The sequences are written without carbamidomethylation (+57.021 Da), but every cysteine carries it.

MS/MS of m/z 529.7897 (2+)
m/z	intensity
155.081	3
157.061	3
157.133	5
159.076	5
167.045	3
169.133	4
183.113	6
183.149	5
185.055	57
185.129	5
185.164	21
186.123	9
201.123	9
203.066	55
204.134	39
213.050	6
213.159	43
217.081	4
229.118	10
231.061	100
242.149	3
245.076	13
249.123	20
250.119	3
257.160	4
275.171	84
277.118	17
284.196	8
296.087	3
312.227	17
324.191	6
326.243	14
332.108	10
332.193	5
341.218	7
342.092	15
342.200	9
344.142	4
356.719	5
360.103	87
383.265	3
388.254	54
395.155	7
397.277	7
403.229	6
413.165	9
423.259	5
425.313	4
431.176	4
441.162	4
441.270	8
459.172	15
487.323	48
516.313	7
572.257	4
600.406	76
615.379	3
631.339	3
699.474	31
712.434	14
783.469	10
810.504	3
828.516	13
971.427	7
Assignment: DDEVIVIAGK, 99%
Modified residues: none; Explained intensity: 80%; Bond coverage: 7 of 9; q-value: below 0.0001; Protein match: Large ribosomal subunit protein uL24 (rplX, Q9HWE6); Position in protein: 7-16; Taxon: Pseudomonas aeruginosa; Measured neutral mass: 1057.565 Da; Stretches of unproven order: G9-K10
Peak annotations: int. IA-CO = 157.133; int. IA = 185.129; int. VI-CO = 185.164; y2-H2O = 186.123; int. EV-CO = 201.123; a2 = 203.066; y2 = 204.134; b2-H2O = 213.050; int. VI = 213.159; int. DE-CO = 217.081; int. EV = 229.118; b2 = 231.061; int. IAG = 242.149; int. DE = 245.076; y3-H2O = 257.160; y3 = 275.171; int. VIA = 284.196; int. VIV = 312.227; int. EVI-H2O = 324.191; int. IVI = 326.243; a3 = 332.108; int. VIAG = 341.218; b3-H2O = 342.092; int. EVI = 342.200; int. DEV = 344.142; b3 = 360.103; y4 = 388.254; int. IVIA = 397.277; int. VIVI = 425.313; a4 = 431.176; b4-H2O = 441.162; int. EVIV = 441.270; b4 = 459.172; y5 = 487.323; b5 = 572.257; y6 = 600.406; y7 = 699.474; y8-H2O = 810.504; y8 = 828.516

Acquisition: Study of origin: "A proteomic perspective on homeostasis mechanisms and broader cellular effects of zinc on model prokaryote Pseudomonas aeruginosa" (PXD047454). Sample from Pseudomonas aeruginosa PAO1. Proteomic study of how zinc availability affects Pseudomonas aeruginosa, comparing cultures grown in M9 minimal medium with or without 14.2 µM added Zn2+. Strain MPAO1 and a cntM knockout unable to make the zinc-complexing metabolite pseudopaline were used, with biological triplicates analysed by both DDA and DIA. Experimental condition: material: cells; medium: M9 minimal medium; time: 16 h (mid-log phase). The enzyme used for digestion was trypsin. The spectra were recorded on Q Exactive.